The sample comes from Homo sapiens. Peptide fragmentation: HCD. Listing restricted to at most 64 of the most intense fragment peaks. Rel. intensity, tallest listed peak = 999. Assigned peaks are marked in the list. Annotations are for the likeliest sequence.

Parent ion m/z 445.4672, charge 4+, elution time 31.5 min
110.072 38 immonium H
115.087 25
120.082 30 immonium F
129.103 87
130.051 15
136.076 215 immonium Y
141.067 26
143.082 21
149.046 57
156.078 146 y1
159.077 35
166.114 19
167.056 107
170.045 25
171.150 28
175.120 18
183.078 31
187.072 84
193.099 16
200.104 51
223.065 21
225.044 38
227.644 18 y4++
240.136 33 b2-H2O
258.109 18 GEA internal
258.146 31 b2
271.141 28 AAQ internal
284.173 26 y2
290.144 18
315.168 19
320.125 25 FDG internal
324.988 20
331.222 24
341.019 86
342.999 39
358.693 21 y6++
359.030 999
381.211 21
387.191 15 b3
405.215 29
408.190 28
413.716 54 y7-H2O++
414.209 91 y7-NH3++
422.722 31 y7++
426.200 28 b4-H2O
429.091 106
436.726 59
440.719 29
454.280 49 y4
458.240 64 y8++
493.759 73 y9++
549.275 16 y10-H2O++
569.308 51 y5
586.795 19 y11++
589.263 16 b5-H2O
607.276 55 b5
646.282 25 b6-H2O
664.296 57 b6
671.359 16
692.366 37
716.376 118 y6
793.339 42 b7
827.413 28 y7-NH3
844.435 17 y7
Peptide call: KEEGYGEAAQFDGLKH
Confidence in the match: 99%
PTMs: none
Chemical formula: C78H115N21O27
Matched intensity: 40%
Bond coverage: 12 of 15
Source protein: Protein-arginine deiminase type-1 (PADI1, Q9ULC6)
Residues: 506-521
Stretches of unproven order: K1-E2, G4-Y5, G13-L14